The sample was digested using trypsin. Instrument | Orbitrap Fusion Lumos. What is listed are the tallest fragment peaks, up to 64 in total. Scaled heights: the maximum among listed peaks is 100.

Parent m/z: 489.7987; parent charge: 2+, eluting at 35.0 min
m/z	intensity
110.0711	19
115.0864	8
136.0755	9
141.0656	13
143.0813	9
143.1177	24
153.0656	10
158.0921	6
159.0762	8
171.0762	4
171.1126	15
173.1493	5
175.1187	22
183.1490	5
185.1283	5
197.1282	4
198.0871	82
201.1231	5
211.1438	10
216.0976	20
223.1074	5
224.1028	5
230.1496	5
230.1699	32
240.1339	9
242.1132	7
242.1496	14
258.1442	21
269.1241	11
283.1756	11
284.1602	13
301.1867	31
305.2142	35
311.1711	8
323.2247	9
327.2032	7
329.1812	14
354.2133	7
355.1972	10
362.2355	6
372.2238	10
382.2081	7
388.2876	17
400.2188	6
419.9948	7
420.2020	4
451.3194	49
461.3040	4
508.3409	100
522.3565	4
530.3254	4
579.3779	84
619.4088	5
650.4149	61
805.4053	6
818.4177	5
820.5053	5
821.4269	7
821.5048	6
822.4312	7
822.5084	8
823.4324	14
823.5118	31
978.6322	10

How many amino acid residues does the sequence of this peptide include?
Number of residues: 8.

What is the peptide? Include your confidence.
ASGLAAGK(tmtpro)
Probability correct: 99%

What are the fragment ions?
y1 +K(tmtpro) = 451.32, y2 +G = 508.34, y3 +A = 579.38, y4 +A = 650.41, b2 +AS = 159.08, b3 +G = 216.10, b4 +L = 329.18, b5 +A = 400.22, b2-H2O = 141.07, b3-H2O = 198.09, b4-H2O = 311.17, b5-H2O = 382.21, a4 = 301.19, a5 = 372.22, int(AA-CO) = 115.09, int(AA) = 143.08, int(GL-CO) = 143.12, int(GL) = 171.11, int(LA) = 185.13, int(SGL-H2O) = 240.13, int(GLA) = 242.15, int(SGL) = 258.14, intact tag = 305.21

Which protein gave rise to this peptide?
Trifunctional purine biosynthetic protein adenosine-3 (Gart, Q64737), residues 149 to 156.

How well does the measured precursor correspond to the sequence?
The error is -0.2 ppm relative to the theoretical m/z of 489.7988.

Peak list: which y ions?
y1, y2, y3 and y4.

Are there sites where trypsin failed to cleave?
It has none.